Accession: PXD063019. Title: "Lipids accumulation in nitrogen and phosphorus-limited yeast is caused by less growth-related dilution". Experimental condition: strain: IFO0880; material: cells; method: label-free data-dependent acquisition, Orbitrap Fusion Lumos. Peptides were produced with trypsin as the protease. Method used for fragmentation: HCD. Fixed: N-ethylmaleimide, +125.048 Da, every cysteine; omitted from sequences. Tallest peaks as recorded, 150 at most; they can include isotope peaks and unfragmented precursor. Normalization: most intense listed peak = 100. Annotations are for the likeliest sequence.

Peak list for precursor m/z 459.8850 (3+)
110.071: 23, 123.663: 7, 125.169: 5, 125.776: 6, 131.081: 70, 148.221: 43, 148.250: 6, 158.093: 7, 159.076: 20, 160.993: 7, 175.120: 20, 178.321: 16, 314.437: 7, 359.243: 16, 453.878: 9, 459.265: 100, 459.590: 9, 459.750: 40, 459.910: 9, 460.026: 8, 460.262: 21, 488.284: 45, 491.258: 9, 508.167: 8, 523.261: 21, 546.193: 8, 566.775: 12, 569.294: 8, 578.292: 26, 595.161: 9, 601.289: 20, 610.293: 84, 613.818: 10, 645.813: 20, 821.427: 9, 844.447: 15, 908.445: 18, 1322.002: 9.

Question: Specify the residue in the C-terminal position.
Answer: Arginine, i.e. R.

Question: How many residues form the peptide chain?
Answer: Residues: 13.

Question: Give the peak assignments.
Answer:
y1 +R	175.120
y3 +AI	359.243
y4 +E	488.284
y7 +M[Oxidation]SV	821.427
y8 +S	908.445
y9 2+ +H	523.261
y10 2+ +S	566.775
y11 2+ +S	610.293
y12 2+ +A	645.813
b2 +SA	159.076
y1-NH3	158.093
y9-CH4SO 2+	491.258
y11-CH4SO 2+	578.292
y11-H2O 2+	601.289
a2	131.081
precursor-H2O 3+	453.878
imm H	110.071

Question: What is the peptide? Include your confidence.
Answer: {"SASSHSM[Oxidation]SVEAIR": 0.99}

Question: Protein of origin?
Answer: 1-phosphatidylinositol 4-kinase (RHTO0S_07e02630g, A0A061AYN8, Rhodotorula toruloides), residues 707 to 719; it is shared, with other genes numbering 1.

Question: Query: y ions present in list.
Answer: y1, y3, y4, y7, y8, y9, y10, y11 and y12.

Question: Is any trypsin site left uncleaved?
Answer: Missed cleavages: none.

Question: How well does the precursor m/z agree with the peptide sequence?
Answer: With a calculated m/z of 459.8858, the error comes to -1.6 ppm.